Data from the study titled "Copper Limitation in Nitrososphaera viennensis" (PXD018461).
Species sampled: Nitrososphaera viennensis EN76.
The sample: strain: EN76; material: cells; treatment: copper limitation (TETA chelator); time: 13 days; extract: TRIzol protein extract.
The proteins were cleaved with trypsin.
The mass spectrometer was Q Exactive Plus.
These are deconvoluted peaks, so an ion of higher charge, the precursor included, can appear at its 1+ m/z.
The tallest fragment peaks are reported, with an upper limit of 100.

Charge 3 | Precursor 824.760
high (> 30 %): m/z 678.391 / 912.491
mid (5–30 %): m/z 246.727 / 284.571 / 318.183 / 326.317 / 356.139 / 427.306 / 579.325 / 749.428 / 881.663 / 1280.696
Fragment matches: y5 579.33, y6 +V 678.39, y7 +A 749.43, y8 +Y 912.49, y12 1280.70, b3 +GIF 318.18
Suggested sequence: GIFLSTTDLDEPSAIYAVFSGIR 0.90
Chemical formula: C113H174N26O36; Calculated monoisotopic mass: 2471.2584 Da; Explained intensity: 80%; Bonds covered: 6 of 22; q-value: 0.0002; Protein: Uncharacterized protein (NVIE_009100, A0A060HIJ1); Organism: Nitrososphaera viennensis; Measured neutral mass: 2471.258 Da; Residues the ladder does not order: G1-F3, L4-E11, P12-I15, F19-R23